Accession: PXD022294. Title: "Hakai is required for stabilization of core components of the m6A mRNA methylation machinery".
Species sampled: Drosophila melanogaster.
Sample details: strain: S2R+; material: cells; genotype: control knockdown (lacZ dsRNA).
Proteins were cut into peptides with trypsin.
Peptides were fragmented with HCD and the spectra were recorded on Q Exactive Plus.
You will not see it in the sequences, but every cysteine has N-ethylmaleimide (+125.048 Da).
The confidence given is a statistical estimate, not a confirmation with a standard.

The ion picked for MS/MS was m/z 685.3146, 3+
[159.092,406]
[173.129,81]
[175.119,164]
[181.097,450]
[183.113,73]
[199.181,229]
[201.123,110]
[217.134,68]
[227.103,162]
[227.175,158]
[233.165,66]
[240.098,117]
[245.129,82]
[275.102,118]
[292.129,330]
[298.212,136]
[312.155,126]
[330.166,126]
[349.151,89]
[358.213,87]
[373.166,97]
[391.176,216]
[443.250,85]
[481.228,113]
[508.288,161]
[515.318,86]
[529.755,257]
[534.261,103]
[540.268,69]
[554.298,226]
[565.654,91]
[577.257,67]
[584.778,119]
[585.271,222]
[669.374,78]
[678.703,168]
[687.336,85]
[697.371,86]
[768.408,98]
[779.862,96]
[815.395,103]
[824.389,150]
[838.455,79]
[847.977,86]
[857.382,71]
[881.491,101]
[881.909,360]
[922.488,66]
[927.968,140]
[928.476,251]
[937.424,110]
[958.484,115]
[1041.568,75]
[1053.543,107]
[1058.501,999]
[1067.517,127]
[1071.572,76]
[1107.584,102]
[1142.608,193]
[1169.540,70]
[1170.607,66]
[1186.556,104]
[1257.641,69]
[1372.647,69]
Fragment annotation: 175.119 (y1 +R) | 508.288 (y4 +GIY) | 824.389 (y7 +SND) | 481.228 (y8(2+) +H) | 1058.501 (y9 +P) | 529.755 (y9(2+)) | 1186.556 (y10 +Q) | 1372.647 (y11 +W) | 779.862 (y12(2+) +W) | 881.909 (y14(2+) +GF) | 292.129 (b2 +YQ) | 349.151 (b3 +G) | 1169.540 (y10-17) | 584.778 (y10-18(2+)) | 585.271 (y10-17(2+)) | 937.424 (y15-17(2+)) | 275.102 (b2-17) | 373.166 (internal WW) | 391.176 (internal GFW) | 577.257 (internal GFWW) | 159.092 (Imm-W)
Putative peptide: YQGFWWQPHSNDGIYR 99%
Modifications: none
Monoisotopic mass: 2052.9231 Da
Precursor error: -0.5 ppm
Intensity explained: 46%
Bond coverage: 10 of 15
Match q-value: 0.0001
Residues whose order the peaks leave open: Y1-Q2, S10-D12, G13-Y15